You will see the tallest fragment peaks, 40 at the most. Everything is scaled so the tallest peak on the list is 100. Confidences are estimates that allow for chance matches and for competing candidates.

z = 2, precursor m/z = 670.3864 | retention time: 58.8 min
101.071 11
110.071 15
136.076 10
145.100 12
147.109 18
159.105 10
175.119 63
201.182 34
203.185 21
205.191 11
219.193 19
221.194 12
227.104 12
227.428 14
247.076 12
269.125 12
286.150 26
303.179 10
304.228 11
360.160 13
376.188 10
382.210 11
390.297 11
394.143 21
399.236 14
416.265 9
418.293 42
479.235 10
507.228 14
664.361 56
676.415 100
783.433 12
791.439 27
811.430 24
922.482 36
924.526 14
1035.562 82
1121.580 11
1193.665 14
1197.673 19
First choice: (itraq8)-LMDFLLQR
Estimated confidence: confident
Alternatives: none
PTMs: an iTRAQ 8-plex tag on the N-terminus | Molecular formula: C54[13C]7H102N15[15N]O15S | Monoisotopic mass: 1338.7636 Da | Precursor mass error: -4.0 ppm | Explained intensity: 58% | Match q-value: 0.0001 | Precursor neutral mass: 1338.758 Da | Residues whose order the peaks leave open: none
Explained peaks:
- Imm-Q, 101.071
- y1, 175.119
- int. MD, 247.076
- y2-17, 286.150
- y2, 303.179
- int. DFL, 376.188
- a1, 390.297
- int. MDF, 394.143
- y3-17, 399.236
- y3, 416.265
- b1, 418.293
- int. MDFL, 507.228
- b3, 664.361
- y5, 676.415
- a4, 783.433
- y6, 791.439
- b4, 811.430
- y7, 922.482
- b5, 924.526

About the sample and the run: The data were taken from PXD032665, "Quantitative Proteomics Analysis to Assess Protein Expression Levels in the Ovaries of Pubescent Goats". This sample is of Capra hircus origin. Protein digestion was performed with trypsin. The peptides were measured on Q Exactive HF.